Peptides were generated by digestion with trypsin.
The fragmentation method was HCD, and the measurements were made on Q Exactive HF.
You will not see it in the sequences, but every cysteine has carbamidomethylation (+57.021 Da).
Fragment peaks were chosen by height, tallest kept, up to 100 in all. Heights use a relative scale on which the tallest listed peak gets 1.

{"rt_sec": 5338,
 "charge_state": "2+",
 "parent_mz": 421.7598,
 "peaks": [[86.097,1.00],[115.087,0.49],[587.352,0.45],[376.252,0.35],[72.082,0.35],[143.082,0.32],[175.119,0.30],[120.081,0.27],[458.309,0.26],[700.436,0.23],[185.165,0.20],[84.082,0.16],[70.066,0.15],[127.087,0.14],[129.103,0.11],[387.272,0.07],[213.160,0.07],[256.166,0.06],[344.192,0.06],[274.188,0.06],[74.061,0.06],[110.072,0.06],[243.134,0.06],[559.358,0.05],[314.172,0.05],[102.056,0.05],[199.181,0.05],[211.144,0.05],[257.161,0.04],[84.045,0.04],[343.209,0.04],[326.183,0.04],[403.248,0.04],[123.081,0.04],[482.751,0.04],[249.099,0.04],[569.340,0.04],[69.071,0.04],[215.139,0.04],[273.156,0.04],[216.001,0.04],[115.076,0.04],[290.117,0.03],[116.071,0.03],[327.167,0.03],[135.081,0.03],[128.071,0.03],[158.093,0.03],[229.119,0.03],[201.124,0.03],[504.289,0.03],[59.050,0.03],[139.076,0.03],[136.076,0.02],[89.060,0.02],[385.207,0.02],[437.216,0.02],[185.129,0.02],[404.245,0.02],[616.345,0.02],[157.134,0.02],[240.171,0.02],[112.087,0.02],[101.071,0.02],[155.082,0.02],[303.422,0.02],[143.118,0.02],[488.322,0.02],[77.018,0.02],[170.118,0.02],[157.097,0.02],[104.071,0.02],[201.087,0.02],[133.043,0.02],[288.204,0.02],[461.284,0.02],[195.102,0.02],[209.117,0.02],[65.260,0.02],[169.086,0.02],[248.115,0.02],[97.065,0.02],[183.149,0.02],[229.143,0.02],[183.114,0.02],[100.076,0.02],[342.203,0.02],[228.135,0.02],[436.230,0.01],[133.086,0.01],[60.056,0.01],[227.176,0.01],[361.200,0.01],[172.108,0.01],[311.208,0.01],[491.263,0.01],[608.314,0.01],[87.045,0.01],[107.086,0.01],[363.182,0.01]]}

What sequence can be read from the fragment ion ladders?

The uncharged mass of the precursor at m/z 421.7598 (2+) is 841.505 Da.

Starting from water plus a proton (19.018), the y series reads from the C-terminus:
y1 175.119: +156.101 = R
y2 274.188: +99.069 = V
y3 387.272: +113.084 = L/I
y4 458.309: +71.037 = A
y5 587.352: +129.043 = E
y6 700.436: +113.084 = L/I
Last y -> MH+ (whole peptide): 142.08 = possibly A + A

b-ion series, N-terminus onward, starting at 1.007 (a proton):
b(n) 143.082: +142.075 = possibly A + A
b(n) 256.166: +113.084 = L/I
b(n) 385.207: +129.041 = E

That gives [gap 142.075]LEALVR; these steps do not settle the rest. L stands for leucine or isoleucine, which have the same mass.

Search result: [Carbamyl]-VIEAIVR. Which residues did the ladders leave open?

- [Carbamyl]-V: calculated 142.074, observed 142.075
Calculated mass 841.502 Da; observed 841.505 Da.

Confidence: 90%
Matched peaks: 72.08 Imm-V, 84.05 Imm-E-H2O, 86.10 Imm-L/I, 102.06 Imm-E, 112.09 Imm-R-NH3, 115.09 a1, 143.08 b1, 157.13 int AI-CO, 158.09 y1-NH3, 175.12 y1, 185.13 int AI, 185.17 int IV-CO, 201.09 int EA, 213.16 int IV, 215.14 int IE-CO, 243.13 int IE, 256.17 b2, 257.16 y2-NH3, 274.19 y2, 314.17 int IEA, 385.21 b3, 387.27 y3, 458.31 y4, 587.35 y5, 700.44 y6